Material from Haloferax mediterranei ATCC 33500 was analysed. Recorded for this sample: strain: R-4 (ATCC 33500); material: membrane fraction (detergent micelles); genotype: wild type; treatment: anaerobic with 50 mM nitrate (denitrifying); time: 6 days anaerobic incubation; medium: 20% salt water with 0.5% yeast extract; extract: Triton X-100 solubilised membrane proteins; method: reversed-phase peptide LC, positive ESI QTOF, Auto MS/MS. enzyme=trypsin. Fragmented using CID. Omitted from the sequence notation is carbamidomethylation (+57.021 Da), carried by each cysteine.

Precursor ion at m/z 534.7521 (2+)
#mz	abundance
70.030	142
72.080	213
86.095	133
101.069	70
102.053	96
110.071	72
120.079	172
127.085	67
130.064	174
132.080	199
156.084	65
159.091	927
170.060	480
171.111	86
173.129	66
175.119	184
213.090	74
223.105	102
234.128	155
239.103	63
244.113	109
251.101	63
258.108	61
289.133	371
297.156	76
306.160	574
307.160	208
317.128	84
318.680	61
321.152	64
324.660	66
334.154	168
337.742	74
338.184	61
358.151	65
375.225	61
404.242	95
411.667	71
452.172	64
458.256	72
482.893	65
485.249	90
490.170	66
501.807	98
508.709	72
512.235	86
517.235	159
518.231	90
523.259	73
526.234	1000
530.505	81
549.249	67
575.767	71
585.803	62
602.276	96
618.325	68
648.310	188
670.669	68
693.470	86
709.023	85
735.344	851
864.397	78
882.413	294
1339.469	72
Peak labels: 175.119: y(1), 338.184: y(2), 485.249: y(3), 648.310: y(4), 324.660: y(4)++, 735.344: y(5), 882.413: y(6), 334.154: b(2), 321.152: y(2)-NH3, 864.397: y(6)-H2O, 306.160: a(2), 526.234: prec-NH3++, 223.105: int(SY-CO), 251.101: int(SY), 120.079: F immonium, 159.091: W immonium
Peptide candidates:
1. WFSYFYR (prob. 99%)
Elemental formula: C56H65N11O11
Monoisotopic mass: 1067.4865 Da
Mass error: +2.9 ppm
Share of listed intensity explained: 49%
From protein: proline dehydrogenase (yusM, I3R1E5)